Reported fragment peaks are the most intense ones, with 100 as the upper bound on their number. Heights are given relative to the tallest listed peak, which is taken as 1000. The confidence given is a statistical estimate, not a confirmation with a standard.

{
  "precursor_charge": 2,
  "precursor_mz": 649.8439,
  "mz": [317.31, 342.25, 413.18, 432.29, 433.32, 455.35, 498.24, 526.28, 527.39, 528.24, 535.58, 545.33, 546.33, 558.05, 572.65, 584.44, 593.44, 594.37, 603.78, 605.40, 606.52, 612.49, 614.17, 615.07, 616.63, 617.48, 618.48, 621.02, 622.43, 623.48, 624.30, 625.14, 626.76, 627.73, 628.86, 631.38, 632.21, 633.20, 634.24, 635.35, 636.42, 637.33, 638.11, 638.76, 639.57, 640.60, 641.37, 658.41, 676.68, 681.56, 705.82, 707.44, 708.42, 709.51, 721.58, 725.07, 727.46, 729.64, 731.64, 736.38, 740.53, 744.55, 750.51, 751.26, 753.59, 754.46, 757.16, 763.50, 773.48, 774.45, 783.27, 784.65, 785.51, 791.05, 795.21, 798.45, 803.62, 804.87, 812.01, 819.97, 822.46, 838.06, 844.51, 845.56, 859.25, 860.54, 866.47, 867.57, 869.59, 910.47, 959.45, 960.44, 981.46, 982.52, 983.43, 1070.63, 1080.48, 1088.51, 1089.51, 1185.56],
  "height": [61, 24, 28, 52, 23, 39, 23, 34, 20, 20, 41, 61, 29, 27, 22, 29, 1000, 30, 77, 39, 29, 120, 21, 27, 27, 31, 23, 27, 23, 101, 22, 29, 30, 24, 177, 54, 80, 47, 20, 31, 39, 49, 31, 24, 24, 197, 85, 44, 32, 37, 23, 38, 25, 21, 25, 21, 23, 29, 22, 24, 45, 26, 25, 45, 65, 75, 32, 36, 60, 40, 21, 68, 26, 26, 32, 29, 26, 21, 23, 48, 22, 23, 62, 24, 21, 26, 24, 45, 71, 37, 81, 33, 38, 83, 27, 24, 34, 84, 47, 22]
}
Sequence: LPEDADLLDLGK (confidence 0.99)
Mods: none | Elemental formula: C57H95N13O21 | Precursor mass error: -2.5 ppm | Share of listed intensity explained: 39% | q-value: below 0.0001 | Neutral mass: 1297.673 Da | Residues the ladder does not order: L10-K12
Interpreted peaks: 317.31: y3; 432.29: y4; 545.33: y5; 658.41: y6; 773.48: y7; 844.51: y8; 959.45: y9; 1088.51: y10; 1185.56: y11; 593.44: y11^2; 455.35: b4; 526.28: b5; 754.46: b7; 867.57: b8; 982.52: b9; 736.38: b7-H2O; 546.33: y5+i; 845.56: y8+i; 960.44: y9+i; 983.43: b9+i; 1089.51: y10+i

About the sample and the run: Source species: Magallana gigas. The sample: material: gill mitochondria; extract: phosphoprotein-enriched mitochondrial proteins. Digestion protease: trypsin. MS2 resolution: low (0.5 m/z tolerance).